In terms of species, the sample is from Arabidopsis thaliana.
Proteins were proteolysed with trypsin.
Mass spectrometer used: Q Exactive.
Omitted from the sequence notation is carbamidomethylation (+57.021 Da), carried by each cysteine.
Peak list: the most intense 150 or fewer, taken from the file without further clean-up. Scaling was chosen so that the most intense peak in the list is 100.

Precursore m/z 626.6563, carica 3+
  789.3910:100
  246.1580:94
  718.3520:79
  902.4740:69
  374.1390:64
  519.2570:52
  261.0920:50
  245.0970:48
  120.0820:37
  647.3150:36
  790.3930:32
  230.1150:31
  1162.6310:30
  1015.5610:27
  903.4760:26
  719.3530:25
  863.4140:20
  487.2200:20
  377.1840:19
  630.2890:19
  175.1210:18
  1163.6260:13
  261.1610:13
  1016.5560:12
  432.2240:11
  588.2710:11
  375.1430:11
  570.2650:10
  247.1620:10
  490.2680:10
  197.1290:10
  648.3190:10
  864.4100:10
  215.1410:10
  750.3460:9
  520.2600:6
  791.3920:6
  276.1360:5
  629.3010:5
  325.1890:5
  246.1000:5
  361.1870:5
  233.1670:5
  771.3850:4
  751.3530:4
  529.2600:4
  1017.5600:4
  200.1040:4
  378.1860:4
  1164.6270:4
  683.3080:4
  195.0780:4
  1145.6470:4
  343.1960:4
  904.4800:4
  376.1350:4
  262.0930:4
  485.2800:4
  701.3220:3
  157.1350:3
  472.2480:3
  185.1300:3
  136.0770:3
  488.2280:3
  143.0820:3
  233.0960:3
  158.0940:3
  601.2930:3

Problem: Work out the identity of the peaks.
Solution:
imm. F	120.08
internal-AA	143.08
internal-LA-CO	157.14
y1-NH3	158.09
y1	175.12
internal-LA	185.13
internal-IT-H2O	197.13
internal-AQ	200.10
internal-IT	215.14
internal-TQ	230.12
internal-ME-CO	233.10
internal-FL-CO	233.17
b2	245.10
b2 iso1	246.10
y2	246.16
y2 iso1	247.16
internal-ME	261.09
internal-FL	261.16
internal-ME iso1	262.09
internal-QF	276.14
y3	361.19
b3	374.14
b3 iso1	375.14
internal-TQF	377.18
internal-TQF iso1	378.19
y4	432.22
b4	487.22
b4 iso1	488.23
internal-ITQF	490.27
y5	519.26
y5 iso1	520.26
b5-H2O	570.27
b5	588.27
y6-H2O	629.30
y6-NH3	630.29
y6	647.32
y6 iso1	648.32
y7-NH3	701.32
y7	718.35
y7 iso1	719.35
y8-H2O	771.39
y8	789.39
y8 iso1	790.39
y8 iso2	791.39
b7	863.41
b7 iso1	864.41
y9	902.47
y9 iso1	903.48
y9 iso2	904.48
y10	1015.56
y10 iso1	1016.56
y10 iso2	1017.56
y11	1162.63
y11 iso1	1163.63
y11 iso2	1164.63

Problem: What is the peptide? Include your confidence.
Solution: [Acetyl]-AMEITQFLLAAQSADAR
Estimated confidence: almost certain
Not ruled out: n/a

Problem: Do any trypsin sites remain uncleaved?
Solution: Count: 0.

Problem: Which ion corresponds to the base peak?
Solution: Ion: y8. m/z: 789.3910. Corresponds to the last 8 residues (AAQSADAR), charge 1+.

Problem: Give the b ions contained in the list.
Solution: b2, b3, b4, b5 and b7.